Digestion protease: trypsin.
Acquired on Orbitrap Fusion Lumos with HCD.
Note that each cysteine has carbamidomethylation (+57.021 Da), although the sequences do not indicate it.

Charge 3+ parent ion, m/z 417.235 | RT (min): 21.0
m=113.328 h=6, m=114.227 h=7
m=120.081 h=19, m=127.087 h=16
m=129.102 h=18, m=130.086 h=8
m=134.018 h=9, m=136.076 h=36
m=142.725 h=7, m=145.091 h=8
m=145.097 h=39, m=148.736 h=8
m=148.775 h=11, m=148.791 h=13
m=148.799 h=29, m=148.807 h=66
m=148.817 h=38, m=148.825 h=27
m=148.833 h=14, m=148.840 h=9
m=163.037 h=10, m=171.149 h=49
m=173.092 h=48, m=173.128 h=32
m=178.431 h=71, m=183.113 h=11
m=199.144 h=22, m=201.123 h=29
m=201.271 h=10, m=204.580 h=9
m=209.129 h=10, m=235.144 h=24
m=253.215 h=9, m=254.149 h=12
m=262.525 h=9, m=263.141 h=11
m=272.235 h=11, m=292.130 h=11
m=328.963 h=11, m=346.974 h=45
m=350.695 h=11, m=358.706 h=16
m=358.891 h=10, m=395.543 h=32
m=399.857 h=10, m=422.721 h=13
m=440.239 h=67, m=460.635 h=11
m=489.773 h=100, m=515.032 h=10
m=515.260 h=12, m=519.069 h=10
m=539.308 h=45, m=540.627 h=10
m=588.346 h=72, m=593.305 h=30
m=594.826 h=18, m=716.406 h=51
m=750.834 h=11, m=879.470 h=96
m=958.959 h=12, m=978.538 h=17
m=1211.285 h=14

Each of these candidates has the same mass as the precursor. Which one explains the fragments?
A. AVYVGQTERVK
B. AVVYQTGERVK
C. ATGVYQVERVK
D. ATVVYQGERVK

D, which is ATVVYQGERVK. Per candidate, the matched b and y ions number 0 for A, 1 for B, 2 for C and 9 for D.

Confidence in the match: 0.99
Annotated peaks: 129.102 [y1-H2O], 130.086 [y1-NH3], 136.076 [immonium Y], 145.097 [a2], 171.149 [int(VV-CO)], 173.092 [b2], 173.128 [int(TV-CO)], 183.113 [int(TV-H2O)], 199.144 [int(VV)], 201.123 [int(TV)], 235.144 [int(VY-CO)], 254.149 [b3-H2O], 263.141 [int(VY)], 292.130 [int(YQ)], 358.706 [y6 2+], 440.239 [y7 2+], 489.773 [y8 2+], 539.308 [y9 2+], 588.346 [y5], 716.406 [y6], 879.470 [y7], 978.538 [y8]